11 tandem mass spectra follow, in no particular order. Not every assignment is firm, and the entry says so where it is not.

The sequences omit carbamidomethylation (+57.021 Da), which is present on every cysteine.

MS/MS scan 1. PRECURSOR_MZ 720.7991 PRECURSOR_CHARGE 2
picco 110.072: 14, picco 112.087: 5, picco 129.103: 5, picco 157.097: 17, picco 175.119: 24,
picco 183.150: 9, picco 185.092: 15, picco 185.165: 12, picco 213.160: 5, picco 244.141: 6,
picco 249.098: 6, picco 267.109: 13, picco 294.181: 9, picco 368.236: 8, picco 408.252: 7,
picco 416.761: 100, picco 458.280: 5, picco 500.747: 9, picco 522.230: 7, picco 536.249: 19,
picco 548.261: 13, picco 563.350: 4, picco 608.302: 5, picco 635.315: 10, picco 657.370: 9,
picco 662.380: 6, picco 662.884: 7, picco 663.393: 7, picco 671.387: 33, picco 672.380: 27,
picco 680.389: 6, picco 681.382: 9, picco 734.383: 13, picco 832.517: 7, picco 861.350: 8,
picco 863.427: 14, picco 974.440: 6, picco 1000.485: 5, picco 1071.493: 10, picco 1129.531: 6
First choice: SPSPLS(+79.97)EDGMGGAR
ID confidence: highly likely
Close rivals: none found
Modifications: phosphorylation on S6 | Species: Neurospora crassa
Peak identities: {"imm(R-17)": 112.087, "a2": 157.097, "y1": 175.119, "b2": 185.092, "y11-98(2+)": 536.249, "y6": 548.261, "y9-98": 861.350, "y10-98": 974.440, "y11-98": 1071.493}

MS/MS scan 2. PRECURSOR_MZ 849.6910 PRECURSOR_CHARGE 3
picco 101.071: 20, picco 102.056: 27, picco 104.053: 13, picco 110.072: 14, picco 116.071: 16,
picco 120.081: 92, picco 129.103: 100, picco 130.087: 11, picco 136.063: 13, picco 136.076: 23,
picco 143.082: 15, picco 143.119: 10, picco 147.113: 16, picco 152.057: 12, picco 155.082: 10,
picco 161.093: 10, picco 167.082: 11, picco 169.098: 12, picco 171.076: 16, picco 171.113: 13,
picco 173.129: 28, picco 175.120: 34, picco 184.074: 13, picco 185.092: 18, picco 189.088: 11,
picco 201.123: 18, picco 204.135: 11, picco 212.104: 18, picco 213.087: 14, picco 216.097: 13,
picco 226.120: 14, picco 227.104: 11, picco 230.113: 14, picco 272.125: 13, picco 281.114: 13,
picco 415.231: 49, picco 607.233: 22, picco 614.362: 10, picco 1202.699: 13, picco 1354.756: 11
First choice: KLMAAT(+79.97)QEESDEEM(+15.99)EDAKPNGK
ID confidence: less likely
Close rivals: KLM(+15.99)AATQEES(+79.97)DEEMEDAKPNGK (less likely); KLM(+15.99)AAT(+79.97)QEESDEEMEDAKPNGK (less likely)
Peak identities for the first candidate: {"imm(Q)": 101.071, "imm(E)": 102.056, "imm(M)": 104.053, "y1-18": 129.103, "y1-17": 130.087, "y1": 147.113, "y2": 204.135, "y4": 415.231, "y6": 614.362}

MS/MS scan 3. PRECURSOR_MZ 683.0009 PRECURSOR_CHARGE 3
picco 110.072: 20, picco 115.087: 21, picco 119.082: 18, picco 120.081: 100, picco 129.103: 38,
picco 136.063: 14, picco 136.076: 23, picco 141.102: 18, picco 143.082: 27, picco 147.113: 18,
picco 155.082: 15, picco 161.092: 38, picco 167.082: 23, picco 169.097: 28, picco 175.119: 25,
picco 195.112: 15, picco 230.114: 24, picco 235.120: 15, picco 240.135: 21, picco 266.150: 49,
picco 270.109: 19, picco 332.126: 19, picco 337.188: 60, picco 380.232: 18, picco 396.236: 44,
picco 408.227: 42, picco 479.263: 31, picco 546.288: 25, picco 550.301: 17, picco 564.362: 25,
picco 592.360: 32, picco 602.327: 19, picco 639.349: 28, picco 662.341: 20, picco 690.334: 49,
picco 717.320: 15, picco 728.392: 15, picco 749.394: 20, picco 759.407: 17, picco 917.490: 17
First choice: TQEPHITAITELS(+79.97)PQSSK
ID confidence: more likely than not
Close rivals: none found
Peak identities: {"imm(H)": 110.072, "y1-18": 129.103, "y1": 147.113, "y3(2+)": 161.092, "b2": 230.114, "y5": 546.288, "y7-98": 728.392}

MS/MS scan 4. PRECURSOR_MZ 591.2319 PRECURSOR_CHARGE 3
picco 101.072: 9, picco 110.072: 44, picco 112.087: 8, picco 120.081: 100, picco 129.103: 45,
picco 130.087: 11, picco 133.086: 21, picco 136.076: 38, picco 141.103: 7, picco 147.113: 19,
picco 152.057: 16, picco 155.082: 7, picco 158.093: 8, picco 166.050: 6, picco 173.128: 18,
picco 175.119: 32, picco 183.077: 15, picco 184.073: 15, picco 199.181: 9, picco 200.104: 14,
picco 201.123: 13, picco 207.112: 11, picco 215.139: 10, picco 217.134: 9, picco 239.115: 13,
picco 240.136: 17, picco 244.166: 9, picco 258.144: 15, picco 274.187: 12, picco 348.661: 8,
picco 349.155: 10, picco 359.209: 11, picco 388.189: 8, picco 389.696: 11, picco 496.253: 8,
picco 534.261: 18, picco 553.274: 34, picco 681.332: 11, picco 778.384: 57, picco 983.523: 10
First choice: THTTMSMDS(+79.97)FGSSFR
ID confidence: about even
Close rivals: THTTMS(+79.97)MDSFGSSFR (less likely); THTT(+79.97)MSMDSFGSSFR (less likely); THT(+79.97)TMSMDSFGSSFR (less likely)
Species: Neurospora crassa
Peak identities for the first candidate: {"imm(H)": 110.072, "imm(R-17)": 112.087, "imm(F)": 120.081, "y1-17": 158.093, "y1": 175.119, "b2": 239.115, "y4": 496.253, "y5": 553.274}

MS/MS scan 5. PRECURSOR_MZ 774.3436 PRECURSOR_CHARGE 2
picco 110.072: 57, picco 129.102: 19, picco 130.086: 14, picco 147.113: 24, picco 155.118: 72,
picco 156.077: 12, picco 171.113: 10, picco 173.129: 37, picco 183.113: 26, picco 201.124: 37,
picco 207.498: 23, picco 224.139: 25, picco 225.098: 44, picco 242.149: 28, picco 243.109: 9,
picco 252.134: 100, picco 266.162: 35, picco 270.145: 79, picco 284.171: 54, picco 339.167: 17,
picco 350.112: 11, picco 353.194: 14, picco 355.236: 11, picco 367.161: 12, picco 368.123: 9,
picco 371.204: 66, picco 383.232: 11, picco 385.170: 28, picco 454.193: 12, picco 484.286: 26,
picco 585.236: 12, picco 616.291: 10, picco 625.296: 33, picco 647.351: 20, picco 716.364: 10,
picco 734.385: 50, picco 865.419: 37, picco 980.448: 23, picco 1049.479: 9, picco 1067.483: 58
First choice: ISS(+79.97)ISDMSYLSHK
ID confidence: almost certain
Close rivals: none found
Modifications: phosphorylation on S3 | Species: Neurospora crassa
Peak identities: {"imm(H)": 110.072, "y1-18": 129.102, "y1-17": 130.086, "y1": 147.113, "a2": 173.129, "b2-18": 183.113, "b2": 201.124, "int(SH)": 225.098, "y2-18": 266.162, "b3-98": 270.145, "y2": 284.171, "b3-18": 350.112, "y3-18": 353.194, "b3": 368.123, "y3": 371.204, "b4-98": 383.232, "y4": 484.286, "y11-98(2+)": 625.296, "y5": 647.351, "y6-18": 716.364, "y6": 734.385, "y7": 865.419, "y8": 980.448, "y9-18": 1049.479, "y9": 1067.483}

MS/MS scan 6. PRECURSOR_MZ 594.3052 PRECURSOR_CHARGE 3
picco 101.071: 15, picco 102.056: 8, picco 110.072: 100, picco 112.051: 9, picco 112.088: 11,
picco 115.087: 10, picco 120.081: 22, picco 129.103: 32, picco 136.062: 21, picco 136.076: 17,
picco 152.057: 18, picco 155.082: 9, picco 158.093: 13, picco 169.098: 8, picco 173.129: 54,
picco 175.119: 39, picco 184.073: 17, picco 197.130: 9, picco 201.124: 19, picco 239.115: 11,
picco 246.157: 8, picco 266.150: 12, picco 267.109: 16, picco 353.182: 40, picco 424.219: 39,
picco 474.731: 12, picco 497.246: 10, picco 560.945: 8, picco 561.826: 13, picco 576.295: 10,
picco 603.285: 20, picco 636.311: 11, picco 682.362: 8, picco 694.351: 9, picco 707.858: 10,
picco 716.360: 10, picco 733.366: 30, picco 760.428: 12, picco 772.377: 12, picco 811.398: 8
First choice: TVLSKAS(+79.97)LNALNNEAR
ID confidence: about even
Close rivals: TVLS(+79.97)KASLNALNNEAR (less likely)
Species: Neurospora crassa
Peak identities for the first candidate: {"imm(E)": 102.056, "imm(R-17)": 112.088, "y1-17": 158.093, "a2": 173.129, "y1": 175.119, "b2": 201.124, "y2": 246.157, "y5": 603.285, "y6": 716.360}

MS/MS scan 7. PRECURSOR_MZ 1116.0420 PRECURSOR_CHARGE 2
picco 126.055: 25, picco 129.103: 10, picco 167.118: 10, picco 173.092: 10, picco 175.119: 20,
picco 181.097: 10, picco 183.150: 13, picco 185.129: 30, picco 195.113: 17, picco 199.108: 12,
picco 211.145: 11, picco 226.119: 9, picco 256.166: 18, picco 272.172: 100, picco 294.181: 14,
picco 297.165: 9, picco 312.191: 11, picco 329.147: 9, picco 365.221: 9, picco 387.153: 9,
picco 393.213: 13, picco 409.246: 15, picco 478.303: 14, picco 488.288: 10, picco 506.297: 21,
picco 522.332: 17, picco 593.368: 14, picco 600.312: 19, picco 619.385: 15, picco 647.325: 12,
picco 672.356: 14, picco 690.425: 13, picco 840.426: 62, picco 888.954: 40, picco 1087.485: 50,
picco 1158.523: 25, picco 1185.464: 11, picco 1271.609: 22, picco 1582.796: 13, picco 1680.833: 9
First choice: IAATPPPTIIAPSGMDSTAS(+79.97)PR
ID confidence: highly likely
Close rivals: IAATPPPTIIAPSGMDS(+79.97)TASPR (less likely)
Modifications: phosphorylation on S20 | Species: Neurospora crassa
Peak identities for the first candidate: {"b2-18": 167.118, "int(AT)": 173.092, "y1": 175.119, "int(TP-18)": 181.097, "b2": 185.129, "int(PP)": 195.113, "int(TP)": 199.108, "b3": 256.166, "y2": 272.172, "int(PTI-18)": 294.181, "int(PTI)": 312.191, "int(TPPP)": 393.213, "int(PPTI)": 409.246, "int(PPPTI)": 506.297, "int(PPTII)": 522.332, "int(PPTIIA)": 593.368, "y6-98": 600.312, "int(PPPTII)": 619.385, "y17-98(2+)": 840.426, "y18-98(2+)": 888.954, "y11-98": 1087.485, "y12-98": 1158.523, "y11": 1185.464, "y13-98": 1271.609, "y16-98": 1582.796}

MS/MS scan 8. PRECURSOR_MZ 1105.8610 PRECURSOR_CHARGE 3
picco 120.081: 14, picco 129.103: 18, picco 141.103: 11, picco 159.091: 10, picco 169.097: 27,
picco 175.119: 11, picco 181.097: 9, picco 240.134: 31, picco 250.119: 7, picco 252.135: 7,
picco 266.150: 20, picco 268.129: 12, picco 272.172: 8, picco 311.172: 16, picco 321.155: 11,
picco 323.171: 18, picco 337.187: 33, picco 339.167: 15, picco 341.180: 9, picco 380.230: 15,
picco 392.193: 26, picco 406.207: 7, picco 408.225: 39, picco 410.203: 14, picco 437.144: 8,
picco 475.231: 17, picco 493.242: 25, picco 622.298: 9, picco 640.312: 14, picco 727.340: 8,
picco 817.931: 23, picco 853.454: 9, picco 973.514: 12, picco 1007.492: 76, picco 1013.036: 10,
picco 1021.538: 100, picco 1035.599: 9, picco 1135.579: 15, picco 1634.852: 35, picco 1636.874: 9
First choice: ST(+79.97)PAATFSWSSAPPAAAPSTTLKPQTTGSNFR
ID confidence: about even
Close rivals: S(+79.97)TPAATFSWSSAPPAAAPSTTLKPQTTGSNFR (less likely)
Species: Neurospora crassa
Peak identities for the first candidate: {"imm(F)": 120.081, "int(PA-28)": 141.103, "imm(W)": 159.091, "int(PA)": 169.097, "y1": 175.119, "int(PAA)": 240.134, "int(APP)": 266.150, "b3-98": 268.129, "int(PAAA)": 311.172, "int(APPA)": 337.187, "b4-98": 339.167, "int(PAAT)": 341.180, "int(PPAAA)": 408.225, "b5-98": 410.203, "b4": 437.144, "y15(2+)": 817.931, "y16(2+)": 853.454, "y9": 1007.492, "y20(2+)": 1021.538, "y10": 1135.579, "y15": 1634.852}

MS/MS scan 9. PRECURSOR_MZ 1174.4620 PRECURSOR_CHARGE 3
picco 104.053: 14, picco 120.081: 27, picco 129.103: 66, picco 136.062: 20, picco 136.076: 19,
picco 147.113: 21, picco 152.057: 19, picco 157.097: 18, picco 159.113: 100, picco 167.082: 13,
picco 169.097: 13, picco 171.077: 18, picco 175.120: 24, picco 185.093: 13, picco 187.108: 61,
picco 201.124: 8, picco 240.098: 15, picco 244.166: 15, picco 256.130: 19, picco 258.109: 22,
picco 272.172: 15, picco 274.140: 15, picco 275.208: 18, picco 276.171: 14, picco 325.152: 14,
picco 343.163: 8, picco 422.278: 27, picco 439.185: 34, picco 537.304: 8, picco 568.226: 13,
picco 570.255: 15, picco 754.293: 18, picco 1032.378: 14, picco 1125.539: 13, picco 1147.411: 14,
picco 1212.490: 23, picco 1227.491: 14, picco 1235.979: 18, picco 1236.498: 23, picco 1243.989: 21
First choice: SVSSTSGM(+15.99)LSPPEDEGEYDDLS(+79.97)DDDMEDFKK
ID confidence: less likely
Close rivals: SVSSTSGM(+15.99)LS(+79.97)PPEDEGEYDDLSDDDMEDFKK (less likely)
Peak identities for the first candidate: {"imm(M)": 104.053, "imm(F)": 120.081, "y1-18": 129.103, "imm(Y)": 136.076, "y1": 147.113, "int(SP-28)": 157.097, "a2": 159.113, "int(SP-18)": 167.082, "b2-18": 169.097, "int(SP)": 185.093, "b2": 187.108, "int(LS)": 201.124, "b3-18": 256.130, "b3": 274.140, "y2": 275.208, "int(FK)": 276.171, "b4-18": 343.163, "y3": 422.278, "int(PPED)": 439.185, "y4": 537.304, "int(PPEDE)": 568.226}

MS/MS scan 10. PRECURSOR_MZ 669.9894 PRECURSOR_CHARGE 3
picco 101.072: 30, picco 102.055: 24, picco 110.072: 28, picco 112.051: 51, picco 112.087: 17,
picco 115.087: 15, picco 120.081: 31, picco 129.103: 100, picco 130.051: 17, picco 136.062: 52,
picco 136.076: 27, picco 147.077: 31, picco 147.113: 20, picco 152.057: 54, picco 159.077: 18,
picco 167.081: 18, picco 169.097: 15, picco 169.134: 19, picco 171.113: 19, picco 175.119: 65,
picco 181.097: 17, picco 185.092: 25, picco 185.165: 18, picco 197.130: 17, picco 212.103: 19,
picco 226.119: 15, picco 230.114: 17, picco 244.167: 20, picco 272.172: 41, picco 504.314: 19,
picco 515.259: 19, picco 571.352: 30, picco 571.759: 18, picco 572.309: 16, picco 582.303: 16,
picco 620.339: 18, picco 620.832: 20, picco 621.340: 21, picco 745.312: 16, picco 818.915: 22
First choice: KS(+79.97)PVKPTFAVQDDGGEPR
ID confidence: about even
Close rivals: KSPVKPT(+79.97)FAVQDDGGEPR (less likely)
Peak identities for the first candidate: {"imm(Q)": 101.072, "imm(E)": 102.055, "imm(R-17)": 112.087, "imm(F)": 120.081, "y1": 175.119, "y2": 272.172, "y5": 515.259, "y7": 745.312}

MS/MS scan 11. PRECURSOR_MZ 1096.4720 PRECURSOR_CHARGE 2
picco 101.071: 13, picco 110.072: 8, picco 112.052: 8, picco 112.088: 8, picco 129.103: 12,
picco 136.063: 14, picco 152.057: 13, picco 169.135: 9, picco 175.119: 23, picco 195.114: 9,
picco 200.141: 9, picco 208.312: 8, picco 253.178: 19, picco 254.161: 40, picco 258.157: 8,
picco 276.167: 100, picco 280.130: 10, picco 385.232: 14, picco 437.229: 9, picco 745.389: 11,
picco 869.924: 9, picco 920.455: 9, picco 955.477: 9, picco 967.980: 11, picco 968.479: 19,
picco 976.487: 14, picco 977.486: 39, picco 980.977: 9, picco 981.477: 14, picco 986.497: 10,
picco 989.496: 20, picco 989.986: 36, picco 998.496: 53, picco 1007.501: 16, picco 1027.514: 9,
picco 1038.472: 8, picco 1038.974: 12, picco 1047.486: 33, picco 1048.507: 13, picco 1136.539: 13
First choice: RPNS(+79.97)RPTS(+79.97)PMYPGSLDTR
ID confidence: more likely than not
Close rivals: RPNSRPT(+79.97)S(+79.97)PMYPGSLDTR (less likely); RPNS(+79.97)RPT(+79.97)SPMYPGSLDTR (less likely)
Species: Neurospora crassa
Peak identities for the first candidate: {"imm(R-17)": 112.088, "y1": 175.119, "b2": 254.161, "y2-18": 258.157, "y2": 276.167, "b4-98": 437.229, "y7": 745.389, "precursor-98(2+)": 1047.486, "y10": 1136.539}

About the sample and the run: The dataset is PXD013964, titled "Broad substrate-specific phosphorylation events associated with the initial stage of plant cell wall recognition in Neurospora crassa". The analysed material came from Neurospora crassa. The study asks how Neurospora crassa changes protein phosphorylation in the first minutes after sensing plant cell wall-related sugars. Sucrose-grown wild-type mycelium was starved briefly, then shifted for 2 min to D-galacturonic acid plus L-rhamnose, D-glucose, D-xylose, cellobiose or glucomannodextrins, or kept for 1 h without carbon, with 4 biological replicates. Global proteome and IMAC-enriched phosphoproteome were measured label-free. The peptides come from proteins digested with trypsin. The experiment used Q Exactive as its mass spectrometer.